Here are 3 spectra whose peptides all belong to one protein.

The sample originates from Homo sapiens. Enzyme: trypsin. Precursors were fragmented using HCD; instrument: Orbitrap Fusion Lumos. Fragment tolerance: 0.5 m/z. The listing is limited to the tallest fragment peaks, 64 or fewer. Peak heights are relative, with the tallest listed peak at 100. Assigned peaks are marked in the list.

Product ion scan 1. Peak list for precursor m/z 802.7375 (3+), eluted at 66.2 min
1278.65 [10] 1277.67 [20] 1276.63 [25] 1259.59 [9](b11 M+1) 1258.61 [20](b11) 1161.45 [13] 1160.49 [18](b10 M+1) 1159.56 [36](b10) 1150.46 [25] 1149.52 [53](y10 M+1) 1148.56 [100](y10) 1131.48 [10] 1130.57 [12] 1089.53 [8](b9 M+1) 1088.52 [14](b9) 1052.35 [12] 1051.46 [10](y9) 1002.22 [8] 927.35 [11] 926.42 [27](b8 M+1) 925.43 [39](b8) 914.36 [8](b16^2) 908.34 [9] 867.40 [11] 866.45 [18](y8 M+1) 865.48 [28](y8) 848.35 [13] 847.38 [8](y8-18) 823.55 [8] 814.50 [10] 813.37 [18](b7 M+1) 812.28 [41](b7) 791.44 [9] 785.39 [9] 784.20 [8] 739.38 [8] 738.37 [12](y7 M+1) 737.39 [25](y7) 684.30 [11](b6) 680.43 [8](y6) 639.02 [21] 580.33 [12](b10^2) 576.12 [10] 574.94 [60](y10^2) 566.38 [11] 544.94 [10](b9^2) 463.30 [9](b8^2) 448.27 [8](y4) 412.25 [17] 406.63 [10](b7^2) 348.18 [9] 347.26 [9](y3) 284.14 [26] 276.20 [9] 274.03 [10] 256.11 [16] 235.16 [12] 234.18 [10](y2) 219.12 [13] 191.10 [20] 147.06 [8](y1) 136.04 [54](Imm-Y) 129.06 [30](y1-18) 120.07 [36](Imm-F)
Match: KAFCSFQIYAVPWQGTMTLSK
Reliability: 99%

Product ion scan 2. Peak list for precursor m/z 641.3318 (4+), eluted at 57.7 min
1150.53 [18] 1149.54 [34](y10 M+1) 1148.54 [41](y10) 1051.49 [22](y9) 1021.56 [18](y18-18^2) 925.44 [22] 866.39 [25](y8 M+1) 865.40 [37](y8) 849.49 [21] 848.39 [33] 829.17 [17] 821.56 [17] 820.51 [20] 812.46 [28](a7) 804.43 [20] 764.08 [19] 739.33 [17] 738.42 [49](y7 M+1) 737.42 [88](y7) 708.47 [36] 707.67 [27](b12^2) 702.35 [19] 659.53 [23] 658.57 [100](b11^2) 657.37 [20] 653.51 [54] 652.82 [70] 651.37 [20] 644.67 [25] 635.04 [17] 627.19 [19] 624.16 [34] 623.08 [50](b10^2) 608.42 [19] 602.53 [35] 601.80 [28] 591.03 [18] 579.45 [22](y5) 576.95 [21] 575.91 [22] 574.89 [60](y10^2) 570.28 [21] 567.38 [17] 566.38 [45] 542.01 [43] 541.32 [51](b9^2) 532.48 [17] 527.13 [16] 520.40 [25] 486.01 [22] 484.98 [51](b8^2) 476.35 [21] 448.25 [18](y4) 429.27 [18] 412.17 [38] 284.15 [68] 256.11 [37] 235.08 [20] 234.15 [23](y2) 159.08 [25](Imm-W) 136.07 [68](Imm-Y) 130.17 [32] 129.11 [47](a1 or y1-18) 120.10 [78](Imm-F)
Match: RKAFCSFQIYAVPWQGTMTLSK
Reliability: 99%

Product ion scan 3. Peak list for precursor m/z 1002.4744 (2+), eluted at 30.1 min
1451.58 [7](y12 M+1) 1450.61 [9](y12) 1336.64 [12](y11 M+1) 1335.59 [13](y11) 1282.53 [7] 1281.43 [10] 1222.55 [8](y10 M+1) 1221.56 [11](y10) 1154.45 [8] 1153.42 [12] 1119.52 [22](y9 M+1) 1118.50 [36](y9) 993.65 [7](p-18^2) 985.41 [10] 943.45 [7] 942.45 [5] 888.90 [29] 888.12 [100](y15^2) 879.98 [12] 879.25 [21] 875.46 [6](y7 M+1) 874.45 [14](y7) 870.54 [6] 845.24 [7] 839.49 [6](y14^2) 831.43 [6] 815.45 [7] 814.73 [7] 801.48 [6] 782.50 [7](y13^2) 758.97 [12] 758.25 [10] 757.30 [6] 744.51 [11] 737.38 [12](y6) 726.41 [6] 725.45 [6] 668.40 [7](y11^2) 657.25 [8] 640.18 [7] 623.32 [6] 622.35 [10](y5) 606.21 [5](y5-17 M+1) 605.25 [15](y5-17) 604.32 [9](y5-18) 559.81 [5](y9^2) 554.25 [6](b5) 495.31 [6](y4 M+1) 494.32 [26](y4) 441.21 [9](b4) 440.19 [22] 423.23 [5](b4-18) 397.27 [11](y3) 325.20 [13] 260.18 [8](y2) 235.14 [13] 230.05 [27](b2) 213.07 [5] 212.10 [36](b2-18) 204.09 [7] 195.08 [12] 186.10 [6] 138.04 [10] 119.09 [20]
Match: TQPNLDNCPFHDQPHLK
Reliability: 99%

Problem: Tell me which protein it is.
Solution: Cystatin-C (CST3, P01034).

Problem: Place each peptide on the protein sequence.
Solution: TQPNLDNCPFHDQPHLK (102-118), RKAFCSFQIYAVPWQGTMTLSK (119-140), KAFCSFQIYAVPWQGTMTLSK (120-140).

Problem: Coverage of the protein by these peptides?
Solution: 27% of the sequence (39 out of 146 residues).